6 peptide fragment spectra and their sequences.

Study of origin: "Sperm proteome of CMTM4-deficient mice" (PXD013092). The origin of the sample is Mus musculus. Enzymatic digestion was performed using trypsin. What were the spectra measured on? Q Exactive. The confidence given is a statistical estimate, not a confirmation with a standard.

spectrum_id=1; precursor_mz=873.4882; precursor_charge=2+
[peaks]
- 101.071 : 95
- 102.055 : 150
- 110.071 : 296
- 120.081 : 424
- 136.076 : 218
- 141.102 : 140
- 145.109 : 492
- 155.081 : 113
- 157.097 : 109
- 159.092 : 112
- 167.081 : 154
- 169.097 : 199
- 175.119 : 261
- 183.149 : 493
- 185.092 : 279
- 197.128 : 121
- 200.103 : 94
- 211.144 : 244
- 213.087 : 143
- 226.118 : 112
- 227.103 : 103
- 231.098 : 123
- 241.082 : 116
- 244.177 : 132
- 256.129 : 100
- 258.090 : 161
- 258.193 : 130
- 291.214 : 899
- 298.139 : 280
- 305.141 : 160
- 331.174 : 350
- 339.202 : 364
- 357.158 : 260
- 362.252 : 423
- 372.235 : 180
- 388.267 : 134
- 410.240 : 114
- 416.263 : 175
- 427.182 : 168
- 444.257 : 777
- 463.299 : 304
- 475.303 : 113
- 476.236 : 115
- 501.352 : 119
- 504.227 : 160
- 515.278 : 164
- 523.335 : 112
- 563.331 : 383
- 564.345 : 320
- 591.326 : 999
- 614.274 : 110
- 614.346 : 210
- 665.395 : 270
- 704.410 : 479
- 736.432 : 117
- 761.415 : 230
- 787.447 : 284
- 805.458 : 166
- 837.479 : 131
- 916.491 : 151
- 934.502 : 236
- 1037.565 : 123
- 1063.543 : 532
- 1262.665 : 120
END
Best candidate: (+144.10)-VQIAQVVGESTAMLR
Conf.: fairly high, 90%
Other candidates: none
Fragment ions:
y1: 175.12
y5: 591.33
b1: 244.18
b2: 372.24
immonium Q: 101.07
immonium E: 102.06
tag ion: 145.11

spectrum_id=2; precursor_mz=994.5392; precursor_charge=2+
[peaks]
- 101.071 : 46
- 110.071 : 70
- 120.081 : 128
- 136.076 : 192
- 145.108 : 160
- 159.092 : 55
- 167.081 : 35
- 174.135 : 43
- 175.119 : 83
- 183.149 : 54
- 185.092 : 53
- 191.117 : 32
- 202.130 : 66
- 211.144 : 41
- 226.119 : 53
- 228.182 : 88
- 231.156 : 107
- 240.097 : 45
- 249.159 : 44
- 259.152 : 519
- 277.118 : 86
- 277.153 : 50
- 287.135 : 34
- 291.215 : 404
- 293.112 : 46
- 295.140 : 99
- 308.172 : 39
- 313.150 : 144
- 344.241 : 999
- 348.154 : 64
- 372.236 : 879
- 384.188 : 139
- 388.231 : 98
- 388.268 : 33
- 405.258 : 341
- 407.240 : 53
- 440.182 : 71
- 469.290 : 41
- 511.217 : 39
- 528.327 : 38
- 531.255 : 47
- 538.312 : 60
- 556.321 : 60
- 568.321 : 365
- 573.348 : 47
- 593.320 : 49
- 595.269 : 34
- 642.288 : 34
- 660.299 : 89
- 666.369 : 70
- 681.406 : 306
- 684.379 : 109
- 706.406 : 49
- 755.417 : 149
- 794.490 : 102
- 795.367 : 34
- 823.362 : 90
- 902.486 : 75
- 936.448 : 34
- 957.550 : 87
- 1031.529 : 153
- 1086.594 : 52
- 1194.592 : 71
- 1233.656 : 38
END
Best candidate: (+144.10)-GGLPSQAFEYILYNK(+144.10)
Conf.: high, 99%
Other candidates: none
Fragment ions:
y1: 291.22
y2: 405.26
y3: 568.32
y4: 681.41
y5: 794.49
y6: 957.55
y7: 1086.59
y8: 1233.66
b1: 202.13
b2: 259.15
b3: 372.24
b4: 469.29
b5: 556.32
b6: 684.38
b7: 755.42
b8: 902.49
b9: 1031.53
b10: 1194.59
y2-NH3: 388.23
b5-H2O: 538.31
b6-H2O: 666.37
a1: 174.14
a2: 231.16
a3: 344.24
a5: 528.33
int PS-H2O: 167.08
int LP-CO: 183.15
int PS: 185.09
int LP: 211.14
int YI-CO: 249.16
int FE: 277.12
int YI: 277.15
int SQA: 287.14
int EY: 293.11
int PSQ-H2O: 295.14
int PSQ: 313.15
int AFE: 348.15
int PSQA: 384.19
int FEY: 440.18
int AFEY: 511.22
int PSQAF: 531.26
int PSQAFE: 660.30
immonium Q: 101.07
immonium F: 120.08
immonium Y: 136.08
tag ion: 145.11

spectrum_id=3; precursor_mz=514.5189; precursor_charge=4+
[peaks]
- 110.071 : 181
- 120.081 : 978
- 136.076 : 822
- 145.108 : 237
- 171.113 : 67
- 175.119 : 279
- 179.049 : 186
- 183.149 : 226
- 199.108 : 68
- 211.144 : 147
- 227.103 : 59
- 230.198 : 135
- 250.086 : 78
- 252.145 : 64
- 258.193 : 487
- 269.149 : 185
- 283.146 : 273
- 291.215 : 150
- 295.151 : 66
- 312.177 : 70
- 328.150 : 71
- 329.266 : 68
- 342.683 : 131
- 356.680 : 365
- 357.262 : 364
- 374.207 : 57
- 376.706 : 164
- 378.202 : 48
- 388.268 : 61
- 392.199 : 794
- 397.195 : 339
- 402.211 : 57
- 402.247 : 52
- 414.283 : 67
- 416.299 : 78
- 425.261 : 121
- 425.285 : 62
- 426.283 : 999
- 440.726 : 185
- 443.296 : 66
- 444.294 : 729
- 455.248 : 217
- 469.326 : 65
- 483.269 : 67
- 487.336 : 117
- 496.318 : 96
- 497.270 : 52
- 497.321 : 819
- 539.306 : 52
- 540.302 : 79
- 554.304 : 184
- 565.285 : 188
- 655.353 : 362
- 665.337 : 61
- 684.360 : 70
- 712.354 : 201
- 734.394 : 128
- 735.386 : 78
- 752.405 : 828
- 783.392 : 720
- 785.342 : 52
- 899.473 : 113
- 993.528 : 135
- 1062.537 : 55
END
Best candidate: (+144.10)-DHPAFAPLYFPTELHR
Conf.: high, 99%
Other candidates: none
Fragment ions:
y1: 175.12
y2: 312.18
y3: 425.26
y4: 554.30
y5: 655.35
y6: 752.41
y6++: 376.71
y7: 899.47
y8: 1062.54
b2: 397.20
b4: 565.29
b4++: 283.15
b5: 712.35
b5++: 356.68
b6: 783.39
b6++: 392.20
b7++: 440.73
b8: 993.53
b8++: 497.27
y2-NH3: 295.15
y6-H2O: 734.39
a5: 684.36
int PT-CO: 171.11
int PL-CO: 183.15
int PT: 199.11
int PL: 211.14
int PTE: 328.15
int PLY: 374.21
immonium H: 110.07
immonium F: 120.08
immonium Y: 136.08
tag ion: 145.11

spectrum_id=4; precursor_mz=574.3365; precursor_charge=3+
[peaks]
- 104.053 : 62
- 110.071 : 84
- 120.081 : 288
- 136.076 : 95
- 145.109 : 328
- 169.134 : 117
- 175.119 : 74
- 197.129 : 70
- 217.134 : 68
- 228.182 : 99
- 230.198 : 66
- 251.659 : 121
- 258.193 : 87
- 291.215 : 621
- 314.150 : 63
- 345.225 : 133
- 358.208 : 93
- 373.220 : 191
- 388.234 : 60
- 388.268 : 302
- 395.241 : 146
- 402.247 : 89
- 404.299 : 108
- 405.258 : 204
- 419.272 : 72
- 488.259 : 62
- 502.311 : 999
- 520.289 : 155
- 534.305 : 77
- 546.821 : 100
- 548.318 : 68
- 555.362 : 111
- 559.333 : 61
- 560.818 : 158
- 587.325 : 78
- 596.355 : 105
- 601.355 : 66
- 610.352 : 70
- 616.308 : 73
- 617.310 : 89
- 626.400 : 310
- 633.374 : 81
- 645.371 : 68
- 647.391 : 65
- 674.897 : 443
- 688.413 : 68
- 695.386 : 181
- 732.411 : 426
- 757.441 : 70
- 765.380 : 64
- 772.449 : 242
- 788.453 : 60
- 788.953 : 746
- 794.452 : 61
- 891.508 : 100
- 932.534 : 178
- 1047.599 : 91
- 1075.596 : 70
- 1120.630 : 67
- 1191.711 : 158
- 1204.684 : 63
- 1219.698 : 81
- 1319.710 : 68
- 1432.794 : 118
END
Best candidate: (+144.10)-LDFLRPFSVPNK(+144.10)
Conf.: high, 99%
Other candidates: none
Fragment ions:
y1: 291.22
y2: 405.26
y3: 502.31
y3++: 251.66
y5: 688.41
y7: 932.53
y10++: 674.90
y11++: 732.41
b1: 258.19
b2: 373.22
b3: 520.29
b4: 633.37
b5++: 395.24
b8: 1120.63
b8++: 560.82
b9: 1219.70
b9++: 610.35
y2-NH3: 388.23
b5-NH3: 772.45
a1: 230.20
a2: 345.23
int VP-CO: 169.13
int VP: 197.13
int RPFS: 488.26
immonium F: 120.08
tag ion: 145.11

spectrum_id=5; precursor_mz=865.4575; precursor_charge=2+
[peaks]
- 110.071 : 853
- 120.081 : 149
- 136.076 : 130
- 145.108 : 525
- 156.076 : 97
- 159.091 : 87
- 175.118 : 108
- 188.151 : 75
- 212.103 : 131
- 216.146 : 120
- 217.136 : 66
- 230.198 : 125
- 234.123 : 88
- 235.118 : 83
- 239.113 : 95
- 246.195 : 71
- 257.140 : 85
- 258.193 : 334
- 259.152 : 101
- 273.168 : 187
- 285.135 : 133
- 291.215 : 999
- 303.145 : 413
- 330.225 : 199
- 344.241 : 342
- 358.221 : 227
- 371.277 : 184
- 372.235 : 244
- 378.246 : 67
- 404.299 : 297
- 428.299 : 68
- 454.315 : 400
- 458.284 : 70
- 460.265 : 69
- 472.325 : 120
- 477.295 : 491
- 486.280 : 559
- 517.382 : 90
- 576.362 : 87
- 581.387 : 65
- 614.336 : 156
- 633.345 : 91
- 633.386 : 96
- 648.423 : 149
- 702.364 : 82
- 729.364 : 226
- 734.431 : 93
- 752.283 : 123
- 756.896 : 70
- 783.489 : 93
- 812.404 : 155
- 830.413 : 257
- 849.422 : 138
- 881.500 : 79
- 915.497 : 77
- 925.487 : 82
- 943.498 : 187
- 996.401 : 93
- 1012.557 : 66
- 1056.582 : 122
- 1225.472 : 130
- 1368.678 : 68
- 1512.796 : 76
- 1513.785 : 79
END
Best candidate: (+144.10)-AGVNFSEFTGVWK(+144.10)
Conf.: high, 99%
Other candidates: none
Fragment ions:
y1: 291.22
y2: 477.30
y3: 576.36
y4: 633.39
y5: 734.43
y6: 881.50
b1: 216.15
b2: 273.17
b3: 372.24
b4: 486.28
b5: 633.35
b7: 849.42
y2-NH3: 460.27
b6-H2O: 702.36
a1: 188.15
a3: 344.24
a4: 458.28
immonium F: 120.08
immonium W: 159.09
tag ion: 145.11

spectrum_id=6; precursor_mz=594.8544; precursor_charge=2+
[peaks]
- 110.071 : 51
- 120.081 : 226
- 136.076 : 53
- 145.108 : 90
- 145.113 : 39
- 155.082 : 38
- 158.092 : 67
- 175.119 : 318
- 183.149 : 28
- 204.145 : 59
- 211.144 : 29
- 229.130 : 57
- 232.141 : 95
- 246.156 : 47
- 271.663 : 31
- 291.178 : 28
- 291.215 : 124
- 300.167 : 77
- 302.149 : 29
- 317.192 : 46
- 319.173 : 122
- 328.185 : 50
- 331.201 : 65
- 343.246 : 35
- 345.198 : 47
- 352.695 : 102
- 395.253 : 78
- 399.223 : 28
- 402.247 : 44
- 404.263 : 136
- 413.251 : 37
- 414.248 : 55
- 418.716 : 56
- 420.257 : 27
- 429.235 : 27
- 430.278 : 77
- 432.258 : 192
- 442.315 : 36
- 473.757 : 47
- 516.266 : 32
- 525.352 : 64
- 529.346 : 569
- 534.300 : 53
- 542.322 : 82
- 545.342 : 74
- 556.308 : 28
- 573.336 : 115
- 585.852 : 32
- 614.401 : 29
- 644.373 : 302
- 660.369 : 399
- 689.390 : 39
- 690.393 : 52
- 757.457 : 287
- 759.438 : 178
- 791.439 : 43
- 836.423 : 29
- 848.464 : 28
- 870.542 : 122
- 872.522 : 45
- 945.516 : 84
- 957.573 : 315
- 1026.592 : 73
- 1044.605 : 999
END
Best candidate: (+144.10)-SSLLDVLAAR
Conf.: high, 99%
Other candidates: none
Fragment ions:
y1: 175.12
y2: 246.16
y3: 317.19
y4: 430.28
y5: 529.35
y6: 644.37
y7: 757.46
y8: 870.54
y9: 957.57
b1: 232.14
b2: 319.17
b3: 432.26
b4: 545.34
b5: 660.37
b6: 759.44
b7: 872.52
y1-NH3: 158.09
y2-NH3: 229.13
y3-NH3: 300.17
y4-NH3: 413.25
b3-H2O: 414.25
a1: 204.15
a2: 291.18
a3: 404.26
precursor-H2O++: 585.85
int LDV: 328.19
int DVLA: 399.22
int SLLD: 429.24
tag ion: 145.11